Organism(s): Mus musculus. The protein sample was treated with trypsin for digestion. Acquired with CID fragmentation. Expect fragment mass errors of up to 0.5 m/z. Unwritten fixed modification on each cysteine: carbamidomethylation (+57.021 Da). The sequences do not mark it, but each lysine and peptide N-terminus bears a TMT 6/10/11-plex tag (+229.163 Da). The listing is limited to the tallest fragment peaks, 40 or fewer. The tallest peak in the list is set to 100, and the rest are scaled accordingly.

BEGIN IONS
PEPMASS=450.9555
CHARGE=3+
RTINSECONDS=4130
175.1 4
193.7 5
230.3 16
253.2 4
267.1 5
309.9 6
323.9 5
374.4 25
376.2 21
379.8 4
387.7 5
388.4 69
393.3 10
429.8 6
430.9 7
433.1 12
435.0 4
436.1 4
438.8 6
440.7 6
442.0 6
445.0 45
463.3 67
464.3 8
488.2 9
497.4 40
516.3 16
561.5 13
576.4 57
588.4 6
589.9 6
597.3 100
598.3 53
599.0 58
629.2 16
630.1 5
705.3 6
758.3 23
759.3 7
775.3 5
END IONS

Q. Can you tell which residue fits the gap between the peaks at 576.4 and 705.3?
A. That is a gap of 128.9, so it matches glutamate (E) (residue mass 129.0).

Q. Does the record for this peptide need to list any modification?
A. None to report.

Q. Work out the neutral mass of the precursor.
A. Result 1349.845 Da; calc: (m/z − 1.00728) × 3.

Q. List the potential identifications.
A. RFLELSK
Confidence: 99%

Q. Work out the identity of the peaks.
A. 376.2 y1 | 463.3 y2 | 576.4 y3 | 705.3 y4 | 193.7 b1^2+ | 267.1 b2^2+ | 775.3 b4 | 388.4 b4^2+ | 488.2 b6^2+ | 516.3 b2-NH3 | 629.2 b3-NH3 | 758.3 b4-NH3 | 464.3 y2 iso1 | 630.1 b3-NH3 iso1 | 759.3 b4-NH3 iso1

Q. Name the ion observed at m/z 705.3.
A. The ion at m/z 705.3 is y4, corresponding to the last 4 residues (ELSK), charge 1+.